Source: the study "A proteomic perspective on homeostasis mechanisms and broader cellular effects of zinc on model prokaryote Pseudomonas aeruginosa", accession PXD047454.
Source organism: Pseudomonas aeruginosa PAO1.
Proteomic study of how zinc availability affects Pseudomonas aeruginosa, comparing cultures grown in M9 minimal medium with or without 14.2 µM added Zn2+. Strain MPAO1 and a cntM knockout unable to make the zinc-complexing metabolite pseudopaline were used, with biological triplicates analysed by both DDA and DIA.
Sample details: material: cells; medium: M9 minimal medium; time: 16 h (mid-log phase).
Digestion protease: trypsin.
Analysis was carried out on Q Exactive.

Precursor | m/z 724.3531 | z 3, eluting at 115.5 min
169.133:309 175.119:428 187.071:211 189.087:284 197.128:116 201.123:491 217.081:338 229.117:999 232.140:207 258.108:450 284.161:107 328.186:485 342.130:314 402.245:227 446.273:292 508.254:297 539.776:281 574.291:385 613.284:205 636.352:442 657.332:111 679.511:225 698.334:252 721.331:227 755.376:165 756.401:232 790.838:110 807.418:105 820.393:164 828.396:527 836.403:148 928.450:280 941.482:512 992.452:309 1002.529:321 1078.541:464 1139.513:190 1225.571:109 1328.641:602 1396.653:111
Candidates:
1) SESPVYLGLSSEDGNPH[+57.0215]LGR, 0.30
Observed mass: 2170.037 Da
Fragment annotation: 175.119 -> y1 | 189.087 -> a2 | 217.081 -> b2 | 232.140 -> y2 | 284.161 -> internal SPV | 613.284 -> y11++ | 636.352 -> y5 | 698.334 -> y13++ | 807.418 -> y7 | 836.403 -> y15++ | 1225.571 -> y11